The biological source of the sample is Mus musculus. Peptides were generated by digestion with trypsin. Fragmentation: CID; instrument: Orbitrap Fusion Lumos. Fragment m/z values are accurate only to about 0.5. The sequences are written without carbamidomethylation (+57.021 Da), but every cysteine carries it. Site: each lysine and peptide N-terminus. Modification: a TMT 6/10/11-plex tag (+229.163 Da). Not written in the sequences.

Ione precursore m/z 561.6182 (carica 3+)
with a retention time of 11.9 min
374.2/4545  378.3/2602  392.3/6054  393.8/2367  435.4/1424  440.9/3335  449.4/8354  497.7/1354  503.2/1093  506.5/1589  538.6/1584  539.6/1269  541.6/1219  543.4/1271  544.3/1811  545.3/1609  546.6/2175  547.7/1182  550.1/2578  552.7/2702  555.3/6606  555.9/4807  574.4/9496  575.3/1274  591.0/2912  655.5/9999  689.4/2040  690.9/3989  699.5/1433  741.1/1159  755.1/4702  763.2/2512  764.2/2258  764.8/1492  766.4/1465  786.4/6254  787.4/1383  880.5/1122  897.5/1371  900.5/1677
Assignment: RGPGGENPDAEAQR
Certainty: firm, 99%
Molecular formula: C65[13C]4H112N23[15N]O25
Explained intensity: 65%
Bond coverage: 8 of 13
From protein: Proline rich basic protein 1 (Prob1, A0A087WR45)
Taxon: Mus musculus
Measured neutral mass: 1681.833 Da
Residues the ladder does not order: R1-E6
Peak identities: y3 (374.2) | b6++ (392.3) | y7++ (393.8) | b7++ (449.4) | b8++ (497.7) | y4 (503.2) | b9++ (555.3) | y5 (574.4) | y5 M+1 (575.3) | b10++ (591.0) | b11++ (655.5) | y6 (689.4) | b12++ (690.9) | b13++ (755.1) | b6-NH3 (766.4) | y7 (786.4) | y7 M+1 (787.4) | b7 (897.5) | y8 (900.5)